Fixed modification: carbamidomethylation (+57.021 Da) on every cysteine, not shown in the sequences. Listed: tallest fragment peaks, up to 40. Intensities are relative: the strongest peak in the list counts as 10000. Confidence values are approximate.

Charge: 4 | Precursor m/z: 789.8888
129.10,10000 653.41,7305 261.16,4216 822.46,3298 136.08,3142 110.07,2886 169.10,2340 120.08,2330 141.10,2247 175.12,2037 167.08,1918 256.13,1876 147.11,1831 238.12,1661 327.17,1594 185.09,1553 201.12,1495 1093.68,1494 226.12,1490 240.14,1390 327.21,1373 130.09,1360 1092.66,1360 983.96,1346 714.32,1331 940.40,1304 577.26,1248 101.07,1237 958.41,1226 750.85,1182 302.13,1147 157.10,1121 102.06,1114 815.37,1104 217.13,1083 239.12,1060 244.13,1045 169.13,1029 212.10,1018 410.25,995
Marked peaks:
y1 +K	147.11
y6	653.41
y6++	327.21
y11	1092.66
y1-H2O	129.10
y1-NH3	130.09
b14-H3PO4++	750.85
b17-NH3++	940.40
b19-H3PO4++	983.96
int GSV-H2O	226.12
int SPA-H2O	238.12
int GSV	244.13
int SPA	256.13
int ATE	302.13
int APSA	327.17
int PVGR	410.25
Imm-E	102.06
Putative peptide: NS(ph)M(ox)RPATESREGSVPNSPAPSAALPVGRPK
Match probability: 0.20
Runners-up: NSM(ox)RPATESREGS(ph)VPNSPAPSAALPVGRPK, 0.15; NSM(ox)RPATES(ph)REGSVPNSPAPSAALPVGRPK, 0.10; NSM(ox)RPAT(ph)ESREGSVPNSPAPSAALPVGRPK, 0.10
Positional isomers that this scan does not fully resolve.
Measured neutral mass: 3155.526 Da

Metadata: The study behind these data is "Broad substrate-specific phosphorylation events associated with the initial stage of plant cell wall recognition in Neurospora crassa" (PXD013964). Sample species: Neurospora crassa. Sample details: strain: FGSC 2489; genotype: wild type; medium: Vogel's salts, pre-grown on 2% sucrose; treatment: D-glucose; dose: 2 mM; time: 2 minute; extract: IMAC phosphopeptide enrichment. Digestion protease: trypsin. MS/MS acquired on Q Exactive.